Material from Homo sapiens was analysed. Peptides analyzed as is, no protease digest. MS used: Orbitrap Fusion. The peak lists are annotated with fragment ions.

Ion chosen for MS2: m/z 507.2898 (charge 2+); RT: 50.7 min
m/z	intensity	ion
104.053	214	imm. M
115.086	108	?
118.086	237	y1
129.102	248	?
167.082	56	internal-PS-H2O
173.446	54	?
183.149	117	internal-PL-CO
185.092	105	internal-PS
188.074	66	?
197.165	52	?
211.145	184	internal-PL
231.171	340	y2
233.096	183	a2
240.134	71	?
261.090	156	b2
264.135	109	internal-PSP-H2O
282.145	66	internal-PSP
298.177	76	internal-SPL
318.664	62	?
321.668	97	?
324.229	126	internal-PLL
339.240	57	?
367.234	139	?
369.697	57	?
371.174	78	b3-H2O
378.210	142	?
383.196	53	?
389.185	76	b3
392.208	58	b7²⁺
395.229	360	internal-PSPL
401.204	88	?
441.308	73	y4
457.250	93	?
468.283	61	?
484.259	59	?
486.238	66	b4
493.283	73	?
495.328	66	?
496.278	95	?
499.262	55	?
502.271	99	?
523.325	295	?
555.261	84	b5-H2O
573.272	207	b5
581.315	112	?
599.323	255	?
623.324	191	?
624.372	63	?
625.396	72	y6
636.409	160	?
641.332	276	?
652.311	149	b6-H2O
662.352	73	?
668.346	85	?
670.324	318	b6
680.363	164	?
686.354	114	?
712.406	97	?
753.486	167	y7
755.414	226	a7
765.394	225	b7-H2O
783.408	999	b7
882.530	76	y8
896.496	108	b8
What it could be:
1. MEKPSPLLV - confident
Modified residues: none
Calculated monoisotopic mass: 1012.5627 Da
Precursor mass error: +2.3 ppm
Backbone bonds with an ion: 8 of 8
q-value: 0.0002
Residues the ladder does not order: none